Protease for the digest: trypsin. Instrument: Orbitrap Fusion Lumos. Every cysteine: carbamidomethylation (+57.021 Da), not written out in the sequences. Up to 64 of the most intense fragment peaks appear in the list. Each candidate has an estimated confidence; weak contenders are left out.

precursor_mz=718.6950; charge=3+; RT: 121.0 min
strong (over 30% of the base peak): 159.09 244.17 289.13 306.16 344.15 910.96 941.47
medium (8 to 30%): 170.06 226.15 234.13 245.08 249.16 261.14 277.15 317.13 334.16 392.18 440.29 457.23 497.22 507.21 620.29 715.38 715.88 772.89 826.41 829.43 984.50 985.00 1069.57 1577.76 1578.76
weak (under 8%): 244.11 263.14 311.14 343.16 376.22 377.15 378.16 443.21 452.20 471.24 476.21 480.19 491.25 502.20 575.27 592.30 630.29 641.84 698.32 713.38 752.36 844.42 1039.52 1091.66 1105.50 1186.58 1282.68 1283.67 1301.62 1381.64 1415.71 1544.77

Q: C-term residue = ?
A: The residue is lysine (K).

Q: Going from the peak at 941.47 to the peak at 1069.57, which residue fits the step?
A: A residue mass of 128.09, that of lysine (K), matches the observed gap of 128.10.

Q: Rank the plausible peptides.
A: WFYIDFGGVKPMGSEPVPK
Conf.: 99%

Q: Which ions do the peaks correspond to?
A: 244.17 y2, 440.29 y4, 713.38 y7, 844.42 y8, 941.47 y9, 471.24 y9++, 1069.57 y10, 1282.68 y13, 641.84 y13++, 715.38 y14++, 1544.77 y15, 772.89 y15++, 829.43 y16++, 910.96 y17++, 984.50 y18++, 334.16 b2, 497.22 b3, 226.15 y2-H2O, 826.41 y8-H2O, 592.30 b4-H2O, 306.16 a2, 249.16 internal YI-CO, 277.15 internal YI, 311.14 internal FY, 377.15 internal DFGG, 392.18 internal YID, 502.20 internal PMGSE, 159.09 immonium W, 715.88 y14++ isotope, 985.00 y18++ isotope